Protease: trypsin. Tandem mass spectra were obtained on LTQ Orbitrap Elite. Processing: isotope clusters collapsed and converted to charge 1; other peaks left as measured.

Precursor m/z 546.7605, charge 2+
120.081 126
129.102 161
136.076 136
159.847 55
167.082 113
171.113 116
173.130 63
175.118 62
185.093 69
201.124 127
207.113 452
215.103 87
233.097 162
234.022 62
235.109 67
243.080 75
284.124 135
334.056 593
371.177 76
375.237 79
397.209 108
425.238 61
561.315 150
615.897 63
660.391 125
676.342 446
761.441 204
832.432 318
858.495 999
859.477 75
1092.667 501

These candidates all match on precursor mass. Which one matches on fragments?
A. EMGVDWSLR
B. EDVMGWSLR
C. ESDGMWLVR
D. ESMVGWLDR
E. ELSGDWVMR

Pick A, EMGVDWSLR. Totals of matched b and y ions: 5 for A, 3 for B, 1 for C, 1 for D and 1 for E.

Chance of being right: 0.99
Fragment annotation: 175.12 = y1, 375.24 = y3, 561.32 = y4, 676.34 = y5, 832.43 = y7, 243.08 = b2-H2O, 233.10 = a2